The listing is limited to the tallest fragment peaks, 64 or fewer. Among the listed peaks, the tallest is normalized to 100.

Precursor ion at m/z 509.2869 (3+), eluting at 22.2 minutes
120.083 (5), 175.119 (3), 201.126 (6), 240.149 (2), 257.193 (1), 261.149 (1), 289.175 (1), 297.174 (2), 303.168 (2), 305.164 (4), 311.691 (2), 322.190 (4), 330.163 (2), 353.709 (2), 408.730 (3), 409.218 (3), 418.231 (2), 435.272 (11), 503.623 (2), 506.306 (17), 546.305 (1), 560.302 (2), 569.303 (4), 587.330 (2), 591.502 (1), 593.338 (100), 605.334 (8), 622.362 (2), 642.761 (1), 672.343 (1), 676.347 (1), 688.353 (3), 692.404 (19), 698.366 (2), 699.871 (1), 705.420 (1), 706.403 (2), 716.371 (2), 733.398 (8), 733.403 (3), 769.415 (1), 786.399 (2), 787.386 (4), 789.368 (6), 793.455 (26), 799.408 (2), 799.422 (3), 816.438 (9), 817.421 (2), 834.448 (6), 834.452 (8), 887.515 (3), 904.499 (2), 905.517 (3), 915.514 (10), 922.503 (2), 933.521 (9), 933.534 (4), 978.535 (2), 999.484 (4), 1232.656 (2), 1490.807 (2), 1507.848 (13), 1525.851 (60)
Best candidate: KKGGSFQTVSALFR
Confidence in the match: high, 99%
Competing matches: none in contention
Modifications: none
Theoretical neutral mass: 1524.8413 Da
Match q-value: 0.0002
Order not shown by the fragments: G3-F6
Matched peaks: 120.083 -> F immonium | 175.119 -> y_1 | 257.193 -> b_2 | 297.174 -> y_5++ | 303.168 -> b_6++ | 305.164 -> y_2-NH3 | 322.190 -> y_2 | 408.730 -> b_8-H2O++ | 409.218 -> b_8-NH3++ | 435.272 -> y_3 | 506.306 -> y_4 | 546.305 -> b_11++ | 569.303 -> y_10-H2O++ | 587.330 -> b_6-H2O | 593.338 -> y_5 | 605.334 -> b_6 | 692.404 -> y_6 | 716.371 -> b_7-NH3 | 733.398 -> b_7 | 793.455 -> y_7 | 816.438 -> b_8-H2O | 817.421 -> b_8-NH3 | 834.448 -> b_8 | 904.499 -> y_8-NH3 | 905.517 -> a_9 | 915.514 -> b_9-H2O | 933.521 -> b_9 | 1525.851 -> precursor

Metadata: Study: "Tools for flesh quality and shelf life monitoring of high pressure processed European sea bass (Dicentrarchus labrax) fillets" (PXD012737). organism=Dicentrarchus labrax. Experimental condition: run type: pooled QC. The digestion used trypsin. Run on TripleTOF 5600.